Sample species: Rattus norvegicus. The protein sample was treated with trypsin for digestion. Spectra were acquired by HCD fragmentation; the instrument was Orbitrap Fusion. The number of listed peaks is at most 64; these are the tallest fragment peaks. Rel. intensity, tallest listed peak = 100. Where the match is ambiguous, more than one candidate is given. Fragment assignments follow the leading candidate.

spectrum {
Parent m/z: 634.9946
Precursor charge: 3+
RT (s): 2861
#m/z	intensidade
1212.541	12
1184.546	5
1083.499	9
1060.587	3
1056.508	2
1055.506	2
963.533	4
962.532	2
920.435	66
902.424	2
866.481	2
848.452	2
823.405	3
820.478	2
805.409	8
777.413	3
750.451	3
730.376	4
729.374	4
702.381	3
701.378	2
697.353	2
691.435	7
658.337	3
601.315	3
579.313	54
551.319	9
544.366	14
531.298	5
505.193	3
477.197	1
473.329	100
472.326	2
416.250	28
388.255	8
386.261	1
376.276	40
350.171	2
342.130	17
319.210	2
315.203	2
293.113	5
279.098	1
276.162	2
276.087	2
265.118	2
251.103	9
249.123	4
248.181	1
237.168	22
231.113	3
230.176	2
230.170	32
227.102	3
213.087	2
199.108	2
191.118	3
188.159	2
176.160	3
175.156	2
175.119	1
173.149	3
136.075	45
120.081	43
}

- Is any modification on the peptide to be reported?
  Yes. To report: a TMT 6/10/11-plex tag on the N-terminus and a TMT 6/10/11-plex tag on K11.

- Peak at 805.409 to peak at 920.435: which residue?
  Delta = 115.026; match: aspartate (D) (residue mass 115.027).

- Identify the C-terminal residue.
  K (lysine).

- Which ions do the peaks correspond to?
  120.08 Imm-F, 136.08 Imm-Y, 199.11 int. PE-28, 227.10 int. PE, 230.17 intact tag, 237.17 y2^2+, 251.10 int. DY-28, 265.12 int. YE-28, 279.10 int. DY, 293.11 int. YE, 342.13 int. PED, 376.28 y1, 388.26 a1, 416.25 b1, 473.33 y2, 505.19 int. YPED, 544.37 y3, 551.32 a2, 579.31 b2, 691.44 y4, 777.41 a4, 805.41 b4, 820.48 y5, 902.42 b5-18, 920.44 b5, 1055.51 a6, 1056.51 a6 isotope, 1083.50 b6, 1184.55 a7, 1212.54 b7

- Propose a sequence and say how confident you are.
  [TMT6plex]-WYPEDYEFAPK[TMT6plex]
Confidence in the match: 0.99
Close rivals: n/a

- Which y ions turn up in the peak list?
  y1, y2, y3, y4 and y5.

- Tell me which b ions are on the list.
  b1, b2, b4, b5, b6 and b7.

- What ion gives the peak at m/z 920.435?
  The peak at m/z 920.435 is assigned to b5, which represents the first 5 residues (WYPED), charge 1+.